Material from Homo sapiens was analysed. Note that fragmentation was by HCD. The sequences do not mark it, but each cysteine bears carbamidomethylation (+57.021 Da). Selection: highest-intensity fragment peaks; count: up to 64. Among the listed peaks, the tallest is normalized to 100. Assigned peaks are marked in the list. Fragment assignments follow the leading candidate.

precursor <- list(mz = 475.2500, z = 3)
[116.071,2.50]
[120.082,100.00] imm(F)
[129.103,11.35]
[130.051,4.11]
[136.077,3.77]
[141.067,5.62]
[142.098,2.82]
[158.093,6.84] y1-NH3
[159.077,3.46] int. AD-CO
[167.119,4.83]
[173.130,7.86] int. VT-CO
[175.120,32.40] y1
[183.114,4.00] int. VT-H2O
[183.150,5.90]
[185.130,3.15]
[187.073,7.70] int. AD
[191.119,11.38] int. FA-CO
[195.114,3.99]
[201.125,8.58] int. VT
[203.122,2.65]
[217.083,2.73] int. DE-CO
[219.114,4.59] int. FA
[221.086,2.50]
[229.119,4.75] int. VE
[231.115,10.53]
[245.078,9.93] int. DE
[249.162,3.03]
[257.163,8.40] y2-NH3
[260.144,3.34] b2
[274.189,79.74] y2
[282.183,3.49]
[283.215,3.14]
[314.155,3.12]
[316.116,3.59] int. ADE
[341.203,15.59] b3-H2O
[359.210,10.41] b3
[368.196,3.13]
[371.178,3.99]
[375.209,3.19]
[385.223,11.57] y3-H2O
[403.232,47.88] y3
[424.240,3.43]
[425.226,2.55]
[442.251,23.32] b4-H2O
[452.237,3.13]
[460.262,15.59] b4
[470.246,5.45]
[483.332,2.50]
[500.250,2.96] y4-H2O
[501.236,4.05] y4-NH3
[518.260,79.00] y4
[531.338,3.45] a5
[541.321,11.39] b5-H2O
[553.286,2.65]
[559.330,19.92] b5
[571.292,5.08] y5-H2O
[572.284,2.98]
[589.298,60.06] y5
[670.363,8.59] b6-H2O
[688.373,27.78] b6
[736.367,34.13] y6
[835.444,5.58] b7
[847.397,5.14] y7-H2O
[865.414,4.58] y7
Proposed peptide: KMVTVEFADEVR - 99%
PTMs: none; Cleavages seen: 10 of 11; Protein match: Fermitin family homolog 2 (FERMT2, Q96AC1); Residues: 622-633; Protein's organism: Homo sapiens; Precursor neutral mass: 1422.728 Da